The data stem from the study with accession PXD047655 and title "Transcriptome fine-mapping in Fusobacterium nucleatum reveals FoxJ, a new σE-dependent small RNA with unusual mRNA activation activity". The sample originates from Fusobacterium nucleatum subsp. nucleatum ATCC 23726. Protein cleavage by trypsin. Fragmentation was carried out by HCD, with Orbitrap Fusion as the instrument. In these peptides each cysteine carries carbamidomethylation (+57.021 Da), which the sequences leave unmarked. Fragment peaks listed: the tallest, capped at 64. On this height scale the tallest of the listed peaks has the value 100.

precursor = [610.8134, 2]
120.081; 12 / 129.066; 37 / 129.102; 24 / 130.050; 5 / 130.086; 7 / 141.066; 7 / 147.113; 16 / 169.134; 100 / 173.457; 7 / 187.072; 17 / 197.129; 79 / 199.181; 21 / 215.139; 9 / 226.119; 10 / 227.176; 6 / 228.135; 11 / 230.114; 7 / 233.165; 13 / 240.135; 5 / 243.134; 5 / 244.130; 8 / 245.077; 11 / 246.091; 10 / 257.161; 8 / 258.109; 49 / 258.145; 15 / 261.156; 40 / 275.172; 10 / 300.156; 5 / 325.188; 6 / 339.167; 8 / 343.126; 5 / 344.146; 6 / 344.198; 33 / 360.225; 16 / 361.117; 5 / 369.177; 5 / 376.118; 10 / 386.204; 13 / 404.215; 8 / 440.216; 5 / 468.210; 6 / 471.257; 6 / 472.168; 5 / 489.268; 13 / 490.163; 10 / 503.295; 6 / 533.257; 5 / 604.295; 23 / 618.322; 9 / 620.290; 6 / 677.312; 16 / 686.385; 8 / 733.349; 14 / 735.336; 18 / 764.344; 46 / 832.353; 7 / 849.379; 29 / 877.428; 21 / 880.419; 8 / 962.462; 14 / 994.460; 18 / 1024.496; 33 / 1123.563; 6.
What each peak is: 147.11 (y1 +K); 275.17 (y2 +Q); 404.22 (y3 +E); 533.26 (y4 +E); 620.29 (y5 +S); 677.31 (y6 +G); 764.34 (y7 +S); 877.43 (y8 +I); 1024.50 (y9 +F); 1123.56 (y10 +V); 197.13 (b2 +PV); 344.20 (b3 +F); 129.10 (y1-H2O); 130.09 (y1-NH3); 257.16 (y2-H2O); 258.15 (y2-NH3); 386.20 (y3-H2O); 169.13 (a2); 230.11 (EQ-CO internal); 258.11 (EQ internal); 120.08 (F immonium)
Peptide call: PVFISGSEEQK
Posterior probability: 0.99
Calculated mass: 1219.6085 Da
Backbone bonds with an ion: 10 of 10
Source protein: Acyl-CoA dehydrogenase, C-terminal domain protein (acdA, D5REL3)
Organism: Fusobacterium nucleatum
Neutral mass: 1219.612 Da
Residues whose order the peaks leave open: none